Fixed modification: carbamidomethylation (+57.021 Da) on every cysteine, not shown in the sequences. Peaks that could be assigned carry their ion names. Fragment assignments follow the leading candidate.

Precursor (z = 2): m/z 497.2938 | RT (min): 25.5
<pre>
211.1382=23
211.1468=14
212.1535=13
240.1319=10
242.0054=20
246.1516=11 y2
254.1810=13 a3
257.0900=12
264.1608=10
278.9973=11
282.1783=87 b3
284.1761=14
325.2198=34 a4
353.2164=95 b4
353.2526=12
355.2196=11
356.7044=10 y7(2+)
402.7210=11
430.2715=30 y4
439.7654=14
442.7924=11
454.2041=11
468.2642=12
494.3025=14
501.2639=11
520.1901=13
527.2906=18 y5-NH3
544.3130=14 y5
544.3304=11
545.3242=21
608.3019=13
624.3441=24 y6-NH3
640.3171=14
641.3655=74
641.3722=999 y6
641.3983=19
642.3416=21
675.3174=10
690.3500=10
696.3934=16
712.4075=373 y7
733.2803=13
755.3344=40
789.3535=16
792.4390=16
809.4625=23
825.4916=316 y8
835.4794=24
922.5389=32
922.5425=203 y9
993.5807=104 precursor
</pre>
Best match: APLAPNIAAR
How sure: 0.90
Also possible: APLAPNLAAR - 0.10
The I/L forms fit the peaks equally well.
Formula: C44H76N14O12; Monoisotopic mass: 992.5767 Da; Precursor error: -3.7 ppm; Share of listed intensity explained: 79%; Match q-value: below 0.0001; Source protein: ATP-dependent dethiobiotin synthetase BioD (bioD, B8GVE1); Location: 76-85; Species: Caulobacter vibrioides

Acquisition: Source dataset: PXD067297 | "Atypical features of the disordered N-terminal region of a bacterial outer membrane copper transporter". The origin of the sample is Caulobacter vibrioides NA1000. The sample was digested using trypsin. The measurements were made on timsTOF Pro.